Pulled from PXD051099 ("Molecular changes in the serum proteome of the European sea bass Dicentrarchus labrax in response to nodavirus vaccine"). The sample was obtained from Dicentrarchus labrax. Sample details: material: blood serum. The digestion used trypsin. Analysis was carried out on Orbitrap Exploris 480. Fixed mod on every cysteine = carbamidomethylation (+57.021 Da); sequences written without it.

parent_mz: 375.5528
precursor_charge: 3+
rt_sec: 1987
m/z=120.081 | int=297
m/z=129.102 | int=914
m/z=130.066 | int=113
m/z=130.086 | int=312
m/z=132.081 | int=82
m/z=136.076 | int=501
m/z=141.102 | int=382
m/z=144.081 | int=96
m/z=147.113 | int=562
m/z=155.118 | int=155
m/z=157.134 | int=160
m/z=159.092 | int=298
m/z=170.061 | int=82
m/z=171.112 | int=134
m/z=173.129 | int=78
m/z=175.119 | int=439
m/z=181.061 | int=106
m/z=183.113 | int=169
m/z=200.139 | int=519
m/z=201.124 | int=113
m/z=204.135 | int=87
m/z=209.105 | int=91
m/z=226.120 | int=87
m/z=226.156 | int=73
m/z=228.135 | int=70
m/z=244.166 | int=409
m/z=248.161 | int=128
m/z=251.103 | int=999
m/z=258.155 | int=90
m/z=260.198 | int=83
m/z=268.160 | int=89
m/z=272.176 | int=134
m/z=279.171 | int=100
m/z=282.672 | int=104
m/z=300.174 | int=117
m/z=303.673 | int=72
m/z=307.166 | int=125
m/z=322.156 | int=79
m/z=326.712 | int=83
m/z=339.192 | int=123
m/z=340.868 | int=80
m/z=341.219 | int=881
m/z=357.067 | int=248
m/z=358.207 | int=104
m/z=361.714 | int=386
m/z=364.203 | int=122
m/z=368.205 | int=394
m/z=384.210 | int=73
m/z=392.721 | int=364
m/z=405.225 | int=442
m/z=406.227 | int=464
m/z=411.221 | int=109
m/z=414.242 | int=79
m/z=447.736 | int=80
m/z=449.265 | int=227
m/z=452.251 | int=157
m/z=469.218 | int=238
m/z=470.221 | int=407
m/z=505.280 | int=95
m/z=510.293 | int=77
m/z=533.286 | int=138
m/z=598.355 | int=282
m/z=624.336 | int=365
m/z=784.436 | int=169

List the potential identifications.
NILWKEPPK - 99%

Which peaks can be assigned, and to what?
129.10 y1-H2O; 130.09 y1-NH3; 147.11 y1; 159.09 Imm-W; 171.11 y3^2; 200.14 a2; 226.16 y2-H2O; 228.14 b2; 244.17 y2; 341.22 b3; 384.21 b6-NH3^2; 392.72 b6^2; 449.27 y7^2; 452.25 y4-H2O; 598.36 y5; 784.44 b6

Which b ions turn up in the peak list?
b2, b3 and b6.

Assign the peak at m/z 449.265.
m/z 449.265 is labelled y7^2, which refers to the last 7 residues (LWKEPPK), charge 2+.

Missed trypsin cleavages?
1 in total, after K5.

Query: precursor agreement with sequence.
Using the theoretical m/z of 375.5536, one obtains an error of -2.1 ppm.